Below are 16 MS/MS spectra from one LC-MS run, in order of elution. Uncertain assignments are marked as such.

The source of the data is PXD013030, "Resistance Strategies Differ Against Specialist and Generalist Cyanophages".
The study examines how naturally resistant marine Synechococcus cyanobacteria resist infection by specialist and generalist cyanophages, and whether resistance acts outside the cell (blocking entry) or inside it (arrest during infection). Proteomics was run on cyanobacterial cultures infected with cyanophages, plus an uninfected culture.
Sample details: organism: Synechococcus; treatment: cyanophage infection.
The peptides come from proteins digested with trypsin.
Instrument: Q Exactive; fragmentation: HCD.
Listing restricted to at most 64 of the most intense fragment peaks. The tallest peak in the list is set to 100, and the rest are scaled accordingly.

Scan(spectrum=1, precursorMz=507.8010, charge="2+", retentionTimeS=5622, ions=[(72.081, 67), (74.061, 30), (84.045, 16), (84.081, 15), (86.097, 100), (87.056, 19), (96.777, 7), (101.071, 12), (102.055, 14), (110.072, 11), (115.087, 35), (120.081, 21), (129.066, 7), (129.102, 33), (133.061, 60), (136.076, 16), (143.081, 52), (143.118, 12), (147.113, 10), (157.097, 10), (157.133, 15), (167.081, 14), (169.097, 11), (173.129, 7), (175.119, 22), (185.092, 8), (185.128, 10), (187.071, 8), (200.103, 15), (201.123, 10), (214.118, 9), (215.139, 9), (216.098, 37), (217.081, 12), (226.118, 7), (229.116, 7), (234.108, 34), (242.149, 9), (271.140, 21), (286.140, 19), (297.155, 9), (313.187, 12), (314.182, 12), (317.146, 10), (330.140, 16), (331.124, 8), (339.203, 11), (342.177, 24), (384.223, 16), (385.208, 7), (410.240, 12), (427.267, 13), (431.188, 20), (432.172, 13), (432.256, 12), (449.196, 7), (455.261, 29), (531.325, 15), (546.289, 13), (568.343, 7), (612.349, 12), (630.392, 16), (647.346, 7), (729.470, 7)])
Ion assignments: y1 +R (175.119), y4 +GTV (432.256), y5 +V (531.325), y6 +V (630.392), b2 +VG (157.097), b3 +E (286.140), b4 +V (385.208), a2 (129.102), V immonium (72.081), T immonium (74.061), E-H2O immonium (84.045), E immonium (102.055)
Proposed peptide: VGEVVVGTVR (probable)

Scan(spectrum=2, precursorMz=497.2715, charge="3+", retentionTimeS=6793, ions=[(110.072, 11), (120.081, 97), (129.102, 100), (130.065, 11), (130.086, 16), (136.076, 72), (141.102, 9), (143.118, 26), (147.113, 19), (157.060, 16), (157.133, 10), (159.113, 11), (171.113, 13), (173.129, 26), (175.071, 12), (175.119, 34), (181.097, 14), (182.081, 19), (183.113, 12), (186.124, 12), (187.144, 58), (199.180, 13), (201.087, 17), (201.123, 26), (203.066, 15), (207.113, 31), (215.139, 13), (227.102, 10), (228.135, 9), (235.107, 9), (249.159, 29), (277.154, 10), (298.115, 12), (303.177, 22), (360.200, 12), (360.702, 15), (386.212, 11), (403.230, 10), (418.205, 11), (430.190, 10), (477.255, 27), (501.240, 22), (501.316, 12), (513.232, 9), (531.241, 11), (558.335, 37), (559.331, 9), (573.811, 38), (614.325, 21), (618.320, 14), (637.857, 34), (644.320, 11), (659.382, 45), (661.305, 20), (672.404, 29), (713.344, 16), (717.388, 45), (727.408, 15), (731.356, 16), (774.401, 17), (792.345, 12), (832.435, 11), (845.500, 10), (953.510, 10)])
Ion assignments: y1 +R (175.119), y4 +NVL (501.316), y5 +G (558.335), y6 +T (659.382), b2 +KG (186.124), b4 +ED (430.190), b5 +T (531.241), b6 +I (644.320), b7 +S (731.356), b5-H2O (513.232), b7-H2O (713.344)
Proposed peptide: KGEDTISVTGNVLR with an M+1 precursor (confident)

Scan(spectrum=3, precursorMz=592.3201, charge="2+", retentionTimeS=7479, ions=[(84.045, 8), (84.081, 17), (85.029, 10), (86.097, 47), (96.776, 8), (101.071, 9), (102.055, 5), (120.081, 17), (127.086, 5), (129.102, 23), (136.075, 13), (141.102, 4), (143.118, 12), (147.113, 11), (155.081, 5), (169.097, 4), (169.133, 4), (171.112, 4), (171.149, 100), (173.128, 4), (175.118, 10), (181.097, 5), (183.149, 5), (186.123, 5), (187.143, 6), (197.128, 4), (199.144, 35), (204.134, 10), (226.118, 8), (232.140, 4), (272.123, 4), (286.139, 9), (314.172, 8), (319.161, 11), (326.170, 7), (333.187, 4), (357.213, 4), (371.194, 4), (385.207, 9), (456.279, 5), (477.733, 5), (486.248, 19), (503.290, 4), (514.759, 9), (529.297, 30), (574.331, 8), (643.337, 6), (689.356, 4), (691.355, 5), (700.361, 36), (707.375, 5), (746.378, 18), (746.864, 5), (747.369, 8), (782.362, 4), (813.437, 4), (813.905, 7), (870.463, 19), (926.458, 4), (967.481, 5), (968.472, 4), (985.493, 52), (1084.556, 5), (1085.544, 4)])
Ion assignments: none
Proposed peptide: unassigned

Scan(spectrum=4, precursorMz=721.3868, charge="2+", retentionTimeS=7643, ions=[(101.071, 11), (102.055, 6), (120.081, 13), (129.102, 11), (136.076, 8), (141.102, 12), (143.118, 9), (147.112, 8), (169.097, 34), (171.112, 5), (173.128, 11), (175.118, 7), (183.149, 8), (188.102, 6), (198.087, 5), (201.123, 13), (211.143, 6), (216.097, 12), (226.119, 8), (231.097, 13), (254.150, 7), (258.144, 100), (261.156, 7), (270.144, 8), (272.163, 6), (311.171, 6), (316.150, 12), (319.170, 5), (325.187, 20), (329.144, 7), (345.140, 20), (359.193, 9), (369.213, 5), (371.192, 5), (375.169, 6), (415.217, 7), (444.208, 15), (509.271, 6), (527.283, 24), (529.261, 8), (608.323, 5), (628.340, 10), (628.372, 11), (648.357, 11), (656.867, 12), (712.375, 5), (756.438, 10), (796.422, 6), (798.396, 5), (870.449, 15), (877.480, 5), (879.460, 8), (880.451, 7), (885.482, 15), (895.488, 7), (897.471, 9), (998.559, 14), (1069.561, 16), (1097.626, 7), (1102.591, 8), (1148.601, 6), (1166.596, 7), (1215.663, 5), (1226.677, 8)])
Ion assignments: y1 +R (175.118), y3 +GS (319.170), y6 +PVL (628.372), y7 +Q (756.438), y8 +E (885.482), y9 +L (998.559), y10 +V (1097.626), y11 +E (1226.677), b2 +(+57.02)-SA (216.097), b3 +E (345.140), b4 +V (444.208), b2-H2O (198.087), a2 (188.102), precursor-H2O 2+ (712.375), Q immonium (101.071), E immonium (102.055)
Proposed peptide: (+57.02)-SAEVLEQPVLGSR (likely)

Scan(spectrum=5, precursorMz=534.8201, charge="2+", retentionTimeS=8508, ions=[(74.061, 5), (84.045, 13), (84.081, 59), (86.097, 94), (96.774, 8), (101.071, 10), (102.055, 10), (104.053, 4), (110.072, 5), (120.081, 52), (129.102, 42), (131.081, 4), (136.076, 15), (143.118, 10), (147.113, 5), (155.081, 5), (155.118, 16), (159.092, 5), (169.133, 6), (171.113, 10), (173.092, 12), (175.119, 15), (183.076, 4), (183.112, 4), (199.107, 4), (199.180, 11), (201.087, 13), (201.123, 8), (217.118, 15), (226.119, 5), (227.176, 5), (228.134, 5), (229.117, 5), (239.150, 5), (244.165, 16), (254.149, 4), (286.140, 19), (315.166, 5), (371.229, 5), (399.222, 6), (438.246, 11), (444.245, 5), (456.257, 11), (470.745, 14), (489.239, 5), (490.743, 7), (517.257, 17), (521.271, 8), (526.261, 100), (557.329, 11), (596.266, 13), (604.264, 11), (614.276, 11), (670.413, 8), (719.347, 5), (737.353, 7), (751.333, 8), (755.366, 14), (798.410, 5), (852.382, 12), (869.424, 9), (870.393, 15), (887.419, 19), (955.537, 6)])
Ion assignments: y1 +K (147.113), y2 +P (244.165), y4 +AE (444.245), y5 +L (557.329), y6 +I (670.413), y9 +GDL (955.537), b2 +LG (171.113), b3 +D (286.140), b4 +L (399.222), y1-H2O (129.102), a2 (143.118), a4 (371.229), E-H2O immonium (84.045), K-NH3 immonium (84.081), L/I immonium (86.097), E immonium (102.055)
Proposed peptide: LGDLILAEPK (likely) / LGDIIIAEPK (unlikely)
These differ only by I and L, which have the same mass.

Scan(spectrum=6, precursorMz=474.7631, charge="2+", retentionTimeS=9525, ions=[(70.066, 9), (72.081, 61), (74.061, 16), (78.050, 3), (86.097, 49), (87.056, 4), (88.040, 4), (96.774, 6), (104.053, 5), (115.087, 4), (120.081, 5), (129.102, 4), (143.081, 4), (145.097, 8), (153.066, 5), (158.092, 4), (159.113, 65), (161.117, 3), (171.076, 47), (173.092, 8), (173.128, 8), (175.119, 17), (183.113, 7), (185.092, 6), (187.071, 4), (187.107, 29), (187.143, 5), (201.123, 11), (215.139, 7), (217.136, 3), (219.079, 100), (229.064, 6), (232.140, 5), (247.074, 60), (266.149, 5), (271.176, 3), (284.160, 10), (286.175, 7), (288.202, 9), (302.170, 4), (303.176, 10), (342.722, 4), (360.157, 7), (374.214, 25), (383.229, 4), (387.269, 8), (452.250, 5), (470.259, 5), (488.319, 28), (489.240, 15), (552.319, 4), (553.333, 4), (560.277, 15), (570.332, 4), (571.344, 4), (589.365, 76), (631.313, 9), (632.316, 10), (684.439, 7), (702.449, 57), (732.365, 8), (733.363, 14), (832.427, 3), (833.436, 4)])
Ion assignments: y1 +R (175.119), y2 +L (288.202), y3 +V (387.269), y4 +T (488.319), y5 +T (589.365), y6 +L (702.449), b2 +DM (247.074), b3 +L (360.157), y1-NH3 (158.092), y2-NH3 (271.176), y6-H2O (684.439), y6-H2O 2+ (342.722), b2-H2O (229.064), a1 (88.040), a2 (219.079), int TV-CO (173.128), int TV-H2O (183.113), int LT-CO (187.143), int TV (201.123), int LT (215.139), int TTV-H2O (284.160), int TTV (302.170), V immonium (72.081), T immonium (74.061), L/I immonium (86.097), M immonium (104.053)
Proposed peptide: DMLTTVLR (confident)

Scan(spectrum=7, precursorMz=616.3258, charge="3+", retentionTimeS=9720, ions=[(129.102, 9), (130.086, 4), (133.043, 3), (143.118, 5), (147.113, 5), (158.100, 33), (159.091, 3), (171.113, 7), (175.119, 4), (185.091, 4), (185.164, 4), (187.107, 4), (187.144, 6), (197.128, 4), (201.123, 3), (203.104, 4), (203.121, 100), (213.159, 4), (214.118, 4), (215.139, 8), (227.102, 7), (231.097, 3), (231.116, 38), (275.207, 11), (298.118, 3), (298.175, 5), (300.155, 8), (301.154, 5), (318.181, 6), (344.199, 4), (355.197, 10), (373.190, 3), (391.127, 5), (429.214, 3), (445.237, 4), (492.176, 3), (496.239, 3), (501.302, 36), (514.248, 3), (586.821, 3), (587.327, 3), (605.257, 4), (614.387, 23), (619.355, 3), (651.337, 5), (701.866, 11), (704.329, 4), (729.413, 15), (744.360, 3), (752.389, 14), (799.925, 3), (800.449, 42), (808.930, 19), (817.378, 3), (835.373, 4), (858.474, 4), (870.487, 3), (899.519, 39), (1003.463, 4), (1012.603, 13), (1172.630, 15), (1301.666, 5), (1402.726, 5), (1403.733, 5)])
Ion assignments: y1 +K (147.113), y2 +K (275.207), y4 +PE (501.302), y5 +L (614.387), y6 +D (729.413), y7 +A (800.449), y8 +V (899.519), y9 +I (1012.603), y10 +C(+57.02) (1172.630), y10 2+ (586.821), y11 +E (1301.666), y11 2+ (651.337), y12 +T (1402.726), y12 2+ (701.866), y13 2+ +T (752.389), y14 2+ +L (808.930), y15 2+ +V (858.474), b2 +MV (231.116), b3 +L (344.199), b7 (835.373), y1-H2O (129.102), y1-NH3 (130.086), y14-H2O 2+ (799.925), a2 (203.121), int VA-CO (143.118), int VA (171.113), int TT-H2O (185.091), int VL-CO (185.164), int LT-CO (187.144), int LT-H2O (197.128), int TT (203.104), int VL (213.159), int LT (215.139), int PE (227.102), int TE (231.097), int ADL (300.155), int PEK (355.197), int C(+57.02)IV (373.190), int TEC(+57.02) (391.127), int TTEC(+57.02) (492.176), C(cam) immonium (133.043), y10 2+ isotope (587.327), y12 isotope (1403.733)
Proposed peptide: MVLTTEC(+57.02)IVADLPEKK (confident)

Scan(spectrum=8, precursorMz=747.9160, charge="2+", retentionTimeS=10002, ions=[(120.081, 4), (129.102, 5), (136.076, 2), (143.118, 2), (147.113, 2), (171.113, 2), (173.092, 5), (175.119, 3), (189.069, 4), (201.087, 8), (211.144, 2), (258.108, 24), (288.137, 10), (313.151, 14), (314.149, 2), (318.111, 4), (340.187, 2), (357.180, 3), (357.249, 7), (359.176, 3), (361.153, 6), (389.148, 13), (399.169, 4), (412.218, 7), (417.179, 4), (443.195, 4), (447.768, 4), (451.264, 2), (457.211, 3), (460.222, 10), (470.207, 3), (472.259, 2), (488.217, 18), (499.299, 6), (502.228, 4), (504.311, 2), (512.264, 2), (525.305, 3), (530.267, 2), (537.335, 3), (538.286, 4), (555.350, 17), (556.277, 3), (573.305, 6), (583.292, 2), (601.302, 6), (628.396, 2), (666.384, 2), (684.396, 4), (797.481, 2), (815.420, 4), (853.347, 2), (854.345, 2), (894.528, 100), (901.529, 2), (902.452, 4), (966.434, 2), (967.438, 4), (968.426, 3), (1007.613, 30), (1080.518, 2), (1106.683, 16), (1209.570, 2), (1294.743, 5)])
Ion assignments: y1 +K (147.113), y3 +PL (357.249), y5 +PT (555.350), y6 +E (684.396), y7 +I (797.481), y8 +P (894.528), y8 2+ (447.768), y9 +I (1007.613), y9 2+ (504.311), y10 +V (1106.683), y12 +GM (1294.743), b2 +AE (201.087), b3 +G (258.108), b4 +M (389.148), b5 +V (488.217), b6 +I (601.302), y1-H2O (129.102), y5-H2O (537.335), y6-H2O (666.384), b5-H2O (470.207), b6-H2O (583.292), a2 (173.092), a4 (361.153), a5 (460.222), a6 (573.305), int GM (189.069), int IP (211.144), int GMV (288.137), int EGM (318.111), int PIE (340.187), int EGMV (417.179), int PIEPT (538.286)
Proposed peptide: AEGMVIPIEPTPLK (confident)

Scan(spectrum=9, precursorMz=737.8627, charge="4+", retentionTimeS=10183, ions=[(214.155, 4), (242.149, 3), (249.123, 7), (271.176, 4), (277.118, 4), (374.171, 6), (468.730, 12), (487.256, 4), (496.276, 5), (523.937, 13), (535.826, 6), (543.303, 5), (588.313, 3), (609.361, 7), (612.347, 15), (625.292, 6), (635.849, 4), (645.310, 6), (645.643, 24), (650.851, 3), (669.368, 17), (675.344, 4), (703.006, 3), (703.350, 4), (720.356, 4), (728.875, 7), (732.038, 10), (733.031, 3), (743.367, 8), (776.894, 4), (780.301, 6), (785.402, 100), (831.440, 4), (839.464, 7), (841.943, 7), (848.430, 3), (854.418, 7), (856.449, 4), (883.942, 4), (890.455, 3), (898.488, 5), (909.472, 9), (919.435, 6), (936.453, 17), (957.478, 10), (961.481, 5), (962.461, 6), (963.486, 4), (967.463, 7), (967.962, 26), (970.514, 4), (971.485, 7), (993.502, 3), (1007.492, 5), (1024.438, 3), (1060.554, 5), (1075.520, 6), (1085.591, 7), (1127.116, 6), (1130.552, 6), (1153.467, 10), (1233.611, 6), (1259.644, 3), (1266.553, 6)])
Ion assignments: y8 2+ (535.826), y10 2+ +DD (650.851), y13 2+ +PGD (785.402), y13 3+ (523.937), y14 2+ +I (841.943), y15 2+ +L (898.488), b7 (780.301), b10 +PFE (1153.467), b11 +L (1266.553), y2-NH3 (271.176), y13-NH3 2+ (776.894), int PFE (374.171), int PFEL (487.256)
Proposed peptide: FSEESEAPFELIPGDDDARK(+57.02)EQIIR (unlikely) / FSEESEAPFELIPGDDDARKE(+57.02)QIIR (unlikely)
The doubt is over which residue is modified.

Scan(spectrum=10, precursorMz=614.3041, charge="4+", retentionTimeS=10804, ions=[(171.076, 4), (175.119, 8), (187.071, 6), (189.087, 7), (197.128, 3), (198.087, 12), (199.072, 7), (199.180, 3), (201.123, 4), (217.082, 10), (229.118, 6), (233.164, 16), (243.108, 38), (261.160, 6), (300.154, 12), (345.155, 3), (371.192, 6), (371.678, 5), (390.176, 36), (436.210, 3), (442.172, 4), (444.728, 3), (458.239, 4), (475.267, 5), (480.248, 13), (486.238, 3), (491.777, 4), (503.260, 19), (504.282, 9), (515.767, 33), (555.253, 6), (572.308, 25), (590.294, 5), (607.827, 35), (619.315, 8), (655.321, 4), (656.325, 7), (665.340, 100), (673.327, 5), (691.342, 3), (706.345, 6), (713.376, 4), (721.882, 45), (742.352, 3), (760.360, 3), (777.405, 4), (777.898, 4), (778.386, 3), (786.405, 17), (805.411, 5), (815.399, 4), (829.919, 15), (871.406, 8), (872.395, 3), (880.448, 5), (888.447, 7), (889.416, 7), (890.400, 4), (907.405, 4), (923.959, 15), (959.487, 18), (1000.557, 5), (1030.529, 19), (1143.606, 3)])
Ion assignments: y1 +R (175.119), b2 +AD (187.071), b4 +AL (371.192), b9 (888.447), b10 +A (959.487), y7-H2O (889.416), y7-NH3 (890.400)
Proposed peptide: ADALSAP(+15.99)VFALQEAFAWRM(+15.99)GDR (unlikely) / ADALSAP(+15.99)VFALQEAFAW(+15.99)RMGDR (unlikely)
The doubt is over which residue is modified.

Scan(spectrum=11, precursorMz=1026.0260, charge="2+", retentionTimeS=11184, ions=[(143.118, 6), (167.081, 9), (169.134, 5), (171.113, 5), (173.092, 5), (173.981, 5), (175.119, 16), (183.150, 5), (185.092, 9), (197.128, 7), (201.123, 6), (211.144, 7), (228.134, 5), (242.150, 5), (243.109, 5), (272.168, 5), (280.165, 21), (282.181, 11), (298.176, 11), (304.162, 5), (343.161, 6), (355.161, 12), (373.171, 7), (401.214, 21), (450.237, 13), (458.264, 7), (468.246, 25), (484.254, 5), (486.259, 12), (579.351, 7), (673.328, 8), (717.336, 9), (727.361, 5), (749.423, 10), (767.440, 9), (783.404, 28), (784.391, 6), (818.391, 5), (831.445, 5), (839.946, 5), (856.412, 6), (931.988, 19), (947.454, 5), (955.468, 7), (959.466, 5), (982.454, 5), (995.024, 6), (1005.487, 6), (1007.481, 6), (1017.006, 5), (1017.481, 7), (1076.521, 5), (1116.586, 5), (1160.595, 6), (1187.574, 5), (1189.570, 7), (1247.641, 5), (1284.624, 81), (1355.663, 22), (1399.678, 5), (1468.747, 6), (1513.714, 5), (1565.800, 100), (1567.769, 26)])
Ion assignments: y1 +R (175.119), y2 +E (304.162), y3 +P (401.214), y6 +C(+57.02)GV (717.336), y8 +EL (959.466), y10 +VE (1187.574), y11 +P (1284.624), y12 +A (1355.663), y13 +L (1468.747), y14 +P (1565.800), y14 2+ (783.404), y15 2+ +L (839.946), y17 2+ +PS (931.988), b4 (373.171), b5 +L (486.259), b4-H2O (355.161), b5-H2O (468.246), b8-H2O (749.423), a5 (458.264), int SP-H2O (167.081), int PV-CO (169.134), int LP-CO (183.150), int SP (185.092), int PV (197.128), int SL (201.123), int LP (211.144), int PSL-H2O (280.165), int PLA (282.181), int PSL (298.176), int PSLPLA (579.351)
Proposed peptide: TSPSLPLAPVEELC(+57.02)GVPER (confident)

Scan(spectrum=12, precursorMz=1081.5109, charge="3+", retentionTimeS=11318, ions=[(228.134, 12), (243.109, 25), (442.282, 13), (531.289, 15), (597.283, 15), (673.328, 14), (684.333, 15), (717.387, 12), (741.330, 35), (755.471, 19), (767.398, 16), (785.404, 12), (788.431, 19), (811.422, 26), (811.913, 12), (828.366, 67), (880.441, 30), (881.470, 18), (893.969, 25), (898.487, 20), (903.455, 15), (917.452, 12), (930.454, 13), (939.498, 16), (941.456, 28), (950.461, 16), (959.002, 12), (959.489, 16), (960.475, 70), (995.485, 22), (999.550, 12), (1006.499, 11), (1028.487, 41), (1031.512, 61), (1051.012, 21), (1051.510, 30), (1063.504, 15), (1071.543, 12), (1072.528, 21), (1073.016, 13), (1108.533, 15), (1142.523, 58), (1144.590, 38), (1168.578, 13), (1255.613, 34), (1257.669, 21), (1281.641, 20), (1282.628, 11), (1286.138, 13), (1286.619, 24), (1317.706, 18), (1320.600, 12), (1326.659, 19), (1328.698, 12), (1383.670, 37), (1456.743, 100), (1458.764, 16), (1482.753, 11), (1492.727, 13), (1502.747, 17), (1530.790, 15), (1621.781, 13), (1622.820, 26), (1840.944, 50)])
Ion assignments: y4 (597.283), y6 +GS (741.330), y7 +S (828.366), y8 +L (941.456), y9 +S (1028.487), y10 +N (1142.523), y11 +L (1255.613), y12 +Q (1383.670), y13 +V (1482.753), b8 (785.404), b9 +L (898.487), b10 +T (999.550), b15 (1502.747), b8-H2O (767.398), precursor 2+ (1621.781)
Proposed peptide: LASDSPLTLTTEESGEQ(+0.98)VQLNSLSGSYQMR (likely) / LASDSPLTLTTEESGEQVQLNSLSGSYQMR with an M+1 precursor (unlikely)
A deamidated peptide is hard to tell from a heavier isotope of the unmodified one.

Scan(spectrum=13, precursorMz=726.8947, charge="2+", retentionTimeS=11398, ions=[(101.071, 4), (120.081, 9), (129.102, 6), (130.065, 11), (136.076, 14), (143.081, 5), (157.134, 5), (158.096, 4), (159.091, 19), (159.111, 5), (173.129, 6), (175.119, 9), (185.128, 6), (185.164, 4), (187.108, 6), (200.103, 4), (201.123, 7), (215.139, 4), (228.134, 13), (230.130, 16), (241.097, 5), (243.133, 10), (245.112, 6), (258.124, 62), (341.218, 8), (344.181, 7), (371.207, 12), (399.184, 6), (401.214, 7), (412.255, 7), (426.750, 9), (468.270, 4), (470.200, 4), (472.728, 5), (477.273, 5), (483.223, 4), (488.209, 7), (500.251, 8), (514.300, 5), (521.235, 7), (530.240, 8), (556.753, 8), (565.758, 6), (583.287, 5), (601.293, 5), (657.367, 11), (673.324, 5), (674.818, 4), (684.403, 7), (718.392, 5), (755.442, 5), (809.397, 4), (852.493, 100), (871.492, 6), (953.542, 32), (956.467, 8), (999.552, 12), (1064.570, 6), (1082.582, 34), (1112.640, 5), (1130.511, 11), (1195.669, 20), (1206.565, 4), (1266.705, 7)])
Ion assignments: y2 +PE (245.112), y3 +R (401.214), y4 +I (514.300), y6 +GL (684.403), y7 +A (755.442), y8 +P (852.493), y8 2+ (426.750), y9 +T (953.542), y9 2+ (477.273), y10 +E (1082.582), y11 +I (1195.669), y12 +A (1266.705), b2 +WA (258.124), b3 +I (371.207), b4 +E (500.251), b5 +T (601.293), y9-H2O 2+ (468.270), y10-H2O (1064.570), b5-H2O (583.287), a2 (230.130), int AI-CO (157.134), int AI (185.128), int IE-CO (215.139), int IE (243.133), int IET (344.181), int ETPA (399.184), W immonium (159.091)
Proposed peptide: WAIETPAGLIRPE (confident)

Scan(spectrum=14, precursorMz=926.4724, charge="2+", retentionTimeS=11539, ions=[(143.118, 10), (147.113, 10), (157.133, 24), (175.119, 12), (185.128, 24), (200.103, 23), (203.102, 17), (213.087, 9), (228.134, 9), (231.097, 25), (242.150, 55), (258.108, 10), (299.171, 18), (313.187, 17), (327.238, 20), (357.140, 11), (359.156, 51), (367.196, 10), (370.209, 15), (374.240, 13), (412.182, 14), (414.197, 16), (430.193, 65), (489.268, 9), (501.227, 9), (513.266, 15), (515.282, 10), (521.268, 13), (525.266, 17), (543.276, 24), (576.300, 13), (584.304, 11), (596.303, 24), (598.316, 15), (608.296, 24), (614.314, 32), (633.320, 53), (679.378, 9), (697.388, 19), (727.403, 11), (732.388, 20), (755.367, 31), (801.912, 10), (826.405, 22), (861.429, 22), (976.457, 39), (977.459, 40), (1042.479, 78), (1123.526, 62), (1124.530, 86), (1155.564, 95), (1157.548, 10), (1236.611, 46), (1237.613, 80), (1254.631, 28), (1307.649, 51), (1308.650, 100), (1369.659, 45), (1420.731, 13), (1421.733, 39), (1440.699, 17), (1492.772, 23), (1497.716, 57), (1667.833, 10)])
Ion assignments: y1 +R (175.119), y5 (521.268), y6 +S (608.296), y7 +F (755.367), y8 +A (826.405), y10 +DT (1042.479), y11 +I (1155.564), y12 +V (1254.631), y13 +D (1369.659), y14 +A (1440.699), y15 +G (1497.716), y17 +GL (1667.833), b2 +AI (185.128), b3 +G (242.150), b7 (598.316), b8 +V (697.388), y12-H2O (1236.611), y12-NH3 (1237.613), b8-H2O (679.378), a2 (157.133), int GLG (228.134), int GLGA (299.171)
Proposed peptide: AIGLGADVIDTAFSGTTSR (confident)

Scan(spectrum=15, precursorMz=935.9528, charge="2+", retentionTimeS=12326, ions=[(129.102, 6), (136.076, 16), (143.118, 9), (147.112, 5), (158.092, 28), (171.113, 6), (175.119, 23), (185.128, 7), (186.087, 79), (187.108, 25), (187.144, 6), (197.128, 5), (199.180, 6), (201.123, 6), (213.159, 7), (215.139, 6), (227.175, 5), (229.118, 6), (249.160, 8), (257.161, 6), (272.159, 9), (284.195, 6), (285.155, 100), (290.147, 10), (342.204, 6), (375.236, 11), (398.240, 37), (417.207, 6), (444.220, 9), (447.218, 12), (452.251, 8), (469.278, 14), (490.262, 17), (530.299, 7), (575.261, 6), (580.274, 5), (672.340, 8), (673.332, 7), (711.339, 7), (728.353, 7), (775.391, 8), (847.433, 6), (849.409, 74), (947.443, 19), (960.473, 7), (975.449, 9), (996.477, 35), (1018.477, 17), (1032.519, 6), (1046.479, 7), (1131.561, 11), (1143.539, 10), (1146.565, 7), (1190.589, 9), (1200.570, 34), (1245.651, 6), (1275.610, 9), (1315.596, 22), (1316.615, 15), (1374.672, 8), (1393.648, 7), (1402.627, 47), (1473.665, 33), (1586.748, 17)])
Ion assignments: y1 +R (175.119), y3 +TV (375.236), y4 +D (490.262), y7 +PFD (849.409), y8 +F (996.477), y9 +F (1143.539), y10 +G (1200.570), y11 +D (1315.596), y12 +S (1402.627), y13 +A (1473.665), y14 +L (1586.748), b2 +(+57.02)-GA (186.087), b3 +V (285.155), b4 +L (398.240), b5 +A (469.278), b8 +SDG (728.353), a2 (158.092), a3 (257.161), int AV-CO (143.118), int AV (171.113), int LA (185.128), int TV (201.123), int VL (213.159), int LAS (272.159), int AVL (284.195)
Proposed peptide: (+57.02)-GAVLASDGFFPFDDTVR (likely)

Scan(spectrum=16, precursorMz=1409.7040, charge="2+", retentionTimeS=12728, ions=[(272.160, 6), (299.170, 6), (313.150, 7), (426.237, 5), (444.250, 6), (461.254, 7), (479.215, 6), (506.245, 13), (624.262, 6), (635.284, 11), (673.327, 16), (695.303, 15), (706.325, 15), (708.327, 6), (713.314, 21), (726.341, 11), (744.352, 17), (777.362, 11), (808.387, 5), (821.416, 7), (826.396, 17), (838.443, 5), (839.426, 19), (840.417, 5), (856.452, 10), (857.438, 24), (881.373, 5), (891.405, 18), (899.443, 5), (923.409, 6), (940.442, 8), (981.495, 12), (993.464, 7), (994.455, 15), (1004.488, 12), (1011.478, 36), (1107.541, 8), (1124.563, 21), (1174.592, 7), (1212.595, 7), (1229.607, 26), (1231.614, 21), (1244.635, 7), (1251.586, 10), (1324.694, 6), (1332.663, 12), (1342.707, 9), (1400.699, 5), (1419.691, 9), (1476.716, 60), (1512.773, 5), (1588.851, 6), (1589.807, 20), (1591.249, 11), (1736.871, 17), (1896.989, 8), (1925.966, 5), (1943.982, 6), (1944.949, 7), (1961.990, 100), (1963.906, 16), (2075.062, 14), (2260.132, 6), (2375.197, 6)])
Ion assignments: y4 (506.245), y5 +E (635.284), y6 +A (706.325), y7 +A (777.362), y8 +N (891.405), y9 +L (1004.488), y11 +GL (1174.592), y12 +G (1231.614), y13 +T (1332.663), y14 +S (1419.691), y15 +G (1476.716), y16 +I (1589.807), y17 +F (1736.871), y19 +PQ (1961.990), y19 2+ (981.495), y20 +L (2075.062), y22 +GQ (2260.132), y23 +N(+0.98) (2375.197), y24 2+ +L (1244.635), b5 (444.250), b8 +N(+0.98)GQ (744.352), b9 +L (857.438), b12 +PQF (1229.607), b13 +I (1342.707), y19-H2O (1943.982), y19-NH3 (1944.949), b4-H2O (313.150), b5-H2O (426.237), b8-H2O (726.341), b9-H2O (839.426), b9-NH3 (840.417), b12-NH3 (1212.595), b13-H2O (1324.694), precursor-H2O 2+ (1400.699), int SAL (272.160), int GQL (299.170)
Proposed peptide: TASALN(+0.98)GQLPQFIGSTGGLLNAAETEEK (confident)